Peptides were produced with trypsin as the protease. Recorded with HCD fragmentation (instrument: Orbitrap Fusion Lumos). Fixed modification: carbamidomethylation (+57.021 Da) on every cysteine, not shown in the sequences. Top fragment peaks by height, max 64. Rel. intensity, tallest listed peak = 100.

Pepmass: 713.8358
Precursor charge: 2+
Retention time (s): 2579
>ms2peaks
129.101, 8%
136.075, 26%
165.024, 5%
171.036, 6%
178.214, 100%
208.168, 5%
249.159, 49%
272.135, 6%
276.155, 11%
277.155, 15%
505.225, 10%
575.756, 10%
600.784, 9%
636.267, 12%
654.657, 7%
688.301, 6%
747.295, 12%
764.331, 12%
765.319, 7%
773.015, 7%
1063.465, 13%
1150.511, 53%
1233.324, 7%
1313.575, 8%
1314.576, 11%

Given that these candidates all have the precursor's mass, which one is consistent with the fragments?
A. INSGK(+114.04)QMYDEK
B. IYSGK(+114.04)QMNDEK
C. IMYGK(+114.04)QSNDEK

Selected: B, IYSGK(+114.04)QMNDEK.

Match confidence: high, 99%
Peaks accounted for:
276.16	y2
505.23	y4
636.27	y5
764.33	y6
1063.47	y8
1150.51	y9
575.76	y9^2
1313.58	y10
277.16	b2
129.10	y1-H2O
747.30	y6-NH3
249.16	a2
136.08	immonium Y
1314.58	y10 iso1